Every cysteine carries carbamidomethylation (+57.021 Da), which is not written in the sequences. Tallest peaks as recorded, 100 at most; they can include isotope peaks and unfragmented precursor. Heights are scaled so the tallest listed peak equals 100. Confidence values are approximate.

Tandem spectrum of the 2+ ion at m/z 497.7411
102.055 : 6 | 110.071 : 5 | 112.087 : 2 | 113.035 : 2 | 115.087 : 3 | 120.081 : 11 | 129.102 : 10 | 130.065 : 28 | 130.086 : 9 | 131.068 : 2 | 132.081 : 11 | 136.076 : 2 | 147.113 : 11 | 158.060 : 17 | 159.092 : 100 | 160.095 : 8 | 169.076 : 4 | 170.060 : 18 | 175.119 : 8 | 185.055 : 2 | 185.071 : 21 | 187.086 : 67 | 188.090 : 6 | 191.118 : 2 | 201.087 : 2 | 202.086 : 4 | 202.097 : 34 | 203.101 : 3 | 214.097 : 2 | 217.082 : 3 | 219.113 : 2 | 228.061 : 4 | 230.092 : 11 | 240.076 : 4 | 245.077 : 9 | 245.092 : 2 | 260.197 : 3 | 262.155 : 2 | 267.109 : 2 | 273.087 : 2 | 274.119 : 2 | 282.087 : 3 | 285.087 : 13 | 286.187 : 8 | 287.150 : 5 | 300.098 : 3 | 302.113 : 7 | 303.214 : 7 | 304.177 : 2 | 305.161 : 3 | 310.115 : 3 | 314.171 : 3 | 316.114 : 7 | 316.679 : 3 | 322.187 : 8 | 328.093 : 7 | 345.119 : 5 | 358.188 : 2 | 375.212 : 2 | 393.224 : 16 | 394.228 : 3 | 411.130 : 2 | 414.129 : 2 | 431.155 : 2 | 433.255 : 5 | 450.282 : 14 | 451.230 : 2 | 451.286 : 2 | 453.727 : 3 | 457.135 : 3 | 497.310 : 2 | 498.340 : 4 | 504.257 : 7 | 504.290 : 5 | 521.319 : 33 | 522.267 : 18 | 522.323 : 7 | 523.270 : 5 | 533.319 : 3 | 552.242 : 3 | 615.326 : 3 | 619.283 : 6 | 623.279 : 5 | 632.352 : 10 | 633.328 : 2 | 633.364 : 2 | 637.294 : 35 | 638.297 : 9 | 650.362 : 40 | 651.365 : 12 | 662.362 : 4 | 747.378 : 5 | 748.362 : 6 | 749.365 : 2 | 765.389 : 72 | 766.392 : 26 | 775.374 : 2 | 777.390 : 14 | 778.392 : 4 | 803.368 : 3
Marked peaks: 147.113 -> y1 | 303.214 -> y2 | 450.282 -> y3 | 521.319 -> y4 | 650.362 -> y5 | 765.389 -> y6 | 230.092 -> b1 | 345.119 -> b2 | 129.102 -> y1-H2O | 130.086 -> y1-NH3 | 286.187 -> y2-NH3 | 433.255 -> y3-NH3 | 504.290 -> y4-NH3 | 632.352 -> y5-H2O | 316.679 -> y5-H2O^2 | 747.378 -> y6-H2O | 748.362 -> y6-NH3 | 202.097 -> a1 | 191.118 -> AF-CO internal | 201.087 -> EA internal | 217.082 -> DE-CO internal | 219.113 -> AF internal | 245.077 -> DE internal | 304.177 -> FR internal | 316.114 -> DEA internal | 375.212 -> AFR internal | 504.257 -> EAFR internal | 102.055 -> imm. E | 112.087 -> imm. R-NH3 | 120.081 -> imm. F | 159.092 -> imm. W | 160.095 -> imm. W 13C | 203.101 -> a1 13C | 451.286 -> y3 13C | 522.323 -> y4 13C | 651.365 -> y5 13C | 749.365 -> y6-NH3 13C | 766.392 -> y6 13C
Candidate sequences:
* [+43.0058]-WDEAFRK: 99%
Formula: C45H63N13O13
Calculated mass: 993.4668 Da
Mass error: +0.8 ppm
Bonds covered: 6 of 6
Source protein: DNA repair nuclease/redox regulator APEX1 (APEX1, P27695)
Position in protein: 188-194
Neutral mass: 993.468 Da
Residues whose order the peaks leave open: none

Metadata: Species sampled: Homo sapiens. For digestion, trypsin was used. Fragmentation: HCD.